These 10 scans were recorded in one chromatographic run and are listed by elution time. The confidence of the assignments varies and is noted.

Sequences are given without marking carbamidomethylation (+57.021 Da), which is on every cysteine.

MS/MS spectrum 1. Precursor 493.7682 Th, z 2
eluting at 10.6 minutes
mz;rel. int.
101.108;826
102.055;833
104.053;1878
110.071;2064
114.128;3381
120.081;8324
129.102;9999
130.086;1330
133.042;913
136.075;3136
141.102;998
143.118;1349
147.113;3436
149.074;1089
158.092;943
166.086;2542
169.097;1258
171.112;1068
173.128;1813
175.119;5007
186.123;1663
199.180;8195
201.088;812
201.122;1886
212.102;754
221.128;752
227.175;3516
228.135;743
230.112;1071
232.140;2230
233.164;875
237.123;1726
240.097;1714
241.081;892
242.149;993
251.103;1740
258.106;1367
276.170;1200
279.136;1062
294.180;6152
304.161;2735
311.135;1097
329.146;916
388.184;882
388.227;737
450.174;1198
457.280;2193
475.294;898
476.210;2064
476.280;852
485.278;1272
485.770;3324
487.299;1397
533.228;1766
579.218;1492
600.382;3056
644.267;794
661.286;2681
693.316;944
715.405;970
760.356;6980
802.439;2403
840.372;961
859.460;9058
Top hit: LIVQNDER (prob. 0.90)
Calculated monoisotopic mass: 985.5193 Da
Peak identities: a2 = 199.180, y6 = 760.356, y1 = 175.119, b2 = 227.175, y2 = 304.161, y5 = 661.286, y4 = 533.228, y1-NH3 = 158.092, immonium E = 102.055, y5-NH3 = 644.267

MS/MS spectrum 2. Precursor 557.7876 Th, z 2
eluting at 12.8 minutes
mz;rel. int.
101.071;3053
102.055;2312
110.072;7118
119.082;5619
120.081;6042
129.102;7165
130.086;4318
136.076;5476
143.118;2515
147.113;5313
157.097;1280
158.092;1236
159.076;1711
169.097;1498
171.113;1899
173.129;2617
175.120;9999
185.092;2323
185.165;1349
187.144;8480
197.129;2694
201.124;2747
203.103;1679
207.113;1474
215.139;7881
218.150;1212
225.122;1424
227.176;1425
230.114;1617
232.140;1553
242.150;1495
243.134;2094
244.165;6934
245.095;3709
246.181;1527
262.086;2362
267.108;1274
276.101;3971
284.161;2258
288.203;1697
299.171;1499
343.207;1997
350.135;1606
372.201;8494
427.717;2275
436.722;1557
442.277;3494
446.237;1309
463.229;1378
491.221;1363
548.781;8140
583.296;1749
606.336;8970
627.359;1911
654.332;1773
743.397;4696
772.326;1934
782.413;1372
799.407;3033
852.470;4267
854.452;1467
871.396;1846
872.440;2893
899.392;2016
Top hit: ELEHGQFVR (prob. 0.65)
Peak identities: y1 = 175.120, y5 = 606.336, y6++ = 372.201, precursor-H2O++ = 548.781, a2 = 215.139, immonium H = 110.072, immonium F = 120.081, y6 = 743.397, immonium Q = 101.071, y7 = 872.440, a1 = 102.055, y7-H2O++ = 427.717, b2 = 243.134, y7++ = 436.722, b2-H2O = 225.122, b4-H2O = 491.221, y1-NH3 = 158.092

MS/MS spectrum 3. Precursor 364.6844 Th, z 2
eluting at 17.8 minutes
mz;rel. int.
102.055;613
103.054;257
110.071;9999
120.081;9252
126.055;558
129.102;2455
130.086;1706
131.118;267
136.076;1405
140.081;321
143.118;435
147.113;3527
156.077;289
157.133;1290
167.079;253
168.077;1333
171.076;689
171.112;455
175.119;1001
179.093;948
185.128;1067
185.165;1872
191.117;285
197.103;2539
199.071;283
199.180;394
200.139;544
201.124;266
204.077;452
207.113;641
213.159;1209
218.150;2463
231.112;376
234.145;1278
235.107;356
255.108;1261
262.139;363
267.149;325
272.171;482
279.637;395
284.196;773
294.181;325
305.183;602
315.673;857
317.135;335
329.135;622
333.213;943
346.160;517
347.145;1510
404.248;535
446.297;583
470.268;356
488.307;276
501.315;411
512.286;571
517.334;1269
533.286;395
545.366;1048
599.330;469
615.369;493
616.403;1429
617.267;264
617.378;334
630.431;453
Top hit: none found

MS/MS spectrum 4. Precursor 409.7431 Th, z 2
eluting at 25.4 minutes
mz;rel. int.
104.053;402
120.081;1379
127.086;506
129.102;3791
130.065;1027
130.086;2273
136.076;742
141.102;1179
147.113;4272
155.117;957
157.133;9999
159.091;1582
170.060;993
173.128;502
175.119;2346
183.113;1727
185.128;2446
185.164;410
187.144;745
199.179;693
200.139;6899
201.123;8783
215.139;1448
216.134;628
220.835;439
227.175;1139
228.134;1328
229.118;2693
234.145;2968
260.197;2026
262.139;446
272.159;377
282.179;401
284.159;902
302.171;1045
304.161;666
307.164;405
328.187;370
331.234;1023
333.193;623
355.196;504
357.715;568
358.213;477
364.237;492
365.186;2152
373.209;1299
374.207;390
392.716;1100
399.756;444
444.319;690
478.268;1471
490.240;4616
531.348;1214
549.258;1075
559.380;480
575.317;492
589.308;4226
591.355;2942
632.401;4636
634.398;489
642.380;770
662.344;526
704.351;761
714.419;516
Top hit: NILLMSK (prob. 0.90)
Calculated monoisotopic mass: 817.4732 Da
Protein match: Pyruvate kinase (AXX17_At5g55530, A0A178UH02)
Residues: 222-228
Peak identities: a2 = 200.139, y1 = 147.113, y1-H2O = 129.102, y2 = 234.145, y5 = 591.355, y1-NH3 = 130.086, y3 = 365.186, y4 = 478.268, b2 = 228.134, y2-H2O = 216.134, int. LLM = 358.213, immonium M = 104.053
Probable co-eluting peptide: ALTSLALK (2+, m/z 408.76): b2 = 185.128, y2 = 260.197, y3 = 331.234, b4 = 373.209, y4 = 444.319, y5 = 531.348, y6 = 632.401

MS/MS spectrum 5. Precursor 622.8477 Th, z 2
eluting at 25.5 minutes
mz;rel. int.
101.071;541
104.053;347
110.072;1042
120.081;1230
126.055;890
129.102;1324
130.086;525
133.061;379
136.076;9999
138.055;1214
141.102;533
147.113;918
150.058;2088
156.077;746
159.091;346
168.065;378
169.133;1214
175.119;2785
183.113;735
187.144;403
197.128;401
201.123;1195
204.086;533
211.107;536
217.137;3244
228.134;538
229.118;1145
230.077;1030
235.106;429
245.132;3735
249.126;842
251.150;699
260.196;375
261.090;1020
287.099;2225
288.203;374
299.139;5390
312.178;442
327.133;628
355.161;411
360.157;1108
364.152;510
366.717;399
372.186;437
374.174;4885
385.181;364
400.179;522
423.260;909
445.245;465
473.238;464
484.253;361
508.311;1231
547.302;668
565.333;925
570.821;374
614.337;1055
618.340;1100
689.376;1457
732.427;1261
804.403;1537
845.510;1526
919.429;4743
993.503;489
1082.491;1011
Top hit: not identified
Some peaks fit a peptide that may have been co-isolated: YYDDAACVLR (2+, m/z 623.28): y1 = 175.119, y2 = 288.203, b2 = 327.133, y4 = 547.302, y5 = 618.340, y6 = 689.376, y7 = 804.403, y8 = 919.429, y9 = 1082.491

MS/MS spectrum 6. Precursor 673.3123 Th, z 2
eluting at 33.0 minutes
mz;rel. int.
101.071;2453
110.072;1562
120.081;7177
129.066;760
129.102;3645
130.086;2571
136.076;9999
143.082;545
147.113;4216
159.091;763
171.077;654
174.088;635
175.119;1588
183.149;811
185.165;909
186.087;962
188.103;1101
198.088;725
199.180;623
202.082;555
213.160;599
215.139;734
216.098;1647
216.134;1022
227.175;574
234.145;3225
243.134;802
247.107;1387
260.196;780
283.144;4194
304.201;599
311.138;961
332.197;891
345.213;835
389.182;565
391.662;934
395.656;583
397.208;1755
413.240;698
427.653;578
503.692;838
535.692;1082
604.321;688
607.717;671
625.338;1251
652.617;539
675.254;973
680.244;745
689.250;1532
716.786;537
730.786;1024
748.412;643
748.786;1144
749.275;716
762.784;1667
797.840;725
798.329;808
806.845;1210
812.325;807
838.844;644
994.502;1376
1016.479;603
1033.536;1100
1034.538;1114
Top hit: unknown

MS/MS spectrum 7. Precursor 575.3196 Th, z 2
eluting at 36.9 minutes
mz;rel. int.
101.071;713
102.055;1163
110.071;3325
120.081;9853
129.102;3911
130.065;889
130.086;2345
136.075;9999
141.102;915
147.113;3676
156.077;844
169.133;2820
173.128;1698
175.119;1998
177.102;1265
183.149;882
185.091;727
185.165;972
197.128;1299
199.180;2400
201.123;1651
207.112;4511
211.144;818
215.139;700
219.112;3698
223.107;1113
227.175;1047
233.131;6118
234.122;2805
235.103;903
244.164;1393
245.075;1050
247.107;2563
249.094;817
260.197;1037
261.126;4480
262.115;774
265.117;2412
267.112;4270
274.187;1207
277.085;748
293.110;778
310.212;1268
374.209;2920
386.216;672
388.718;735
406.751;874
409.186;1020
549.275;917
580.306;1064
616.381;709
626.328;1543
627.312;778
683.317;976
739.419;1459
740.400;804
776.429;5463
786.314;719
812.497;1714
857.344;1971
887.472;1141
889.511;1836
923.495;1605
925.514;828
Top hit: unidentified

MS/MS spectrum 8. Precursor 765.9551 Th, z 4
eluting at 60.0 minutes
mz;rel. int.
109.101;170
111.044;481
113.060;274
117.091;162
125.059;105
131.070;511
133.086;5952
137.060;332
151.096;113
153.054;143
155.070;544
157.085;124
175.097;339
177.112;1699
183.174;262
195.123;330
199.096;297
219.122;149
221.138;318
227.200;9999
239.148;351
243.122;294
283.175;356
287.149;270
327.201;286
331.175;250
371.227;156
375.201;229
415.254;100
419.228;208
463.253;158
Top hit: none found

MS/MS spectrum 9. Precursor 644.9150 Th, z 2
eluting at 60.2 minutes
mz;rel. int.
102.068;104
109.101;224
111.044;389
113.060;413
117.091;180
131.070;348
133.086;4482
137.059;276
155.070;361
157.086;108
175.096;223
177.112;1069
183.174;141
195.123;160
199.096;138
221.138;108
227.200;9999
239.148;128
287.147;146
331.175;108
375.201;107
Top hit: none found

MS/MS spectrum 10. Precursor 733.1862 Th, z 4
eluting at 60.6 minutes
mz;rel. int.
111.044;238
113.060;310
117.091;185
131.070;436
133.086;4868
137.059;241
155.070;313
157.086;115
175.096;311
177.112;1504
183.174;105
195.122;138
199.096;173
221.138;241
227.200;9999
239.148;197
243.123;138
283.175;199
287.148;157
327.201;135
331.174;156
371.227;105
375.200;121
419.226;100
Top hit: not identified

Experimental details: Sample species: Arabidopsis thaliana. The sample: material: anthers; time: flower stage 12-15; genotype: wild type; extract: anti-FLAG immunoprecipitation. Protease used: trypsin. Fragmentation by HCD; spectra measured on LTQ.